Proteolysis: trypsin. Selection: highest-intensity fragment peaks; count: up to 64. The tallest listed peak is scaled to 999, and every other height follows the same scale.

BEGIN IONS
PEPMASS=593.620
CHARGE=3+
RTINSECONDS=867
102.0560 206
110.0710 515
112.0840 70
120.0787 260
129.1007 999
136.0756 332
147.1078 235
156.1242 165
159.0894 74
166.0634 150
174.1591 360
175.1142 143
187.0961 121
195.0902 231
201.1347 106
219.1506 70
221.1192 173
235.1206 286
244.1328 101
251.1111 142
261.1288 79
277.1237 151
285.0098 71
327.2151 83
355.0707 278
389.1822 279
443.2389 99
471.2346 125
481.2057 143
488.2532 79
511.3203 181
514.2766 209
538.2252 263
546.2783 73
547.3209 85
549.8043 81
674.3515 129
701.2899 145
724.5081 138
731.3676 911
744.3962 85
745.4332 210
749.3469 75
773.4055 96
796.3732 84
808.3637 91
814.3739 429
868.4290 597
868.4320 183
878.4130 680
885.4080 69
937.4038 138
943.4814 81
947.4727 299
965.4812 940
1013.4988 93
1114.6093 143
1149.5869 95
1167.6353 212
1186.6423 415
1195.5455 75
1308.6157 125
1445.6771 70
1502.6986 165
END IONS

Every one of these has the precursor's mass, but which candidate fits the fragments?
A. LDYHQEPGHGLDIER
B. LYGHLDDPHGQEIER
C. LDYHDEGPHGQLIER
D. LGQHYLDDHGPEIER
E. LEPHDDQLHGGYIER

B; LYGHLDDPHGQEIER. For the b and y ions, the match counts are 0 for A, 9 for B, 0 for C, 1 for D and 0 for E.

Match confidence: 0.99
Peaks accounted for: {"102.0560": "Imm-E", "110.0710": "Imm-H", "136.0756": "Imm-Y", "443.2389": "a4", "471.2346": "b4", "481.2057": "internal HLDD", "674.3515": "y5", "731.3676": "y6", "814.3739": "b7", "868.4290": "y7", "947.4727": "y8-H2O", "965.4812": "y8", "1308.6157": "y11", "1445.6771": "y12", "1502.6986": "y13"}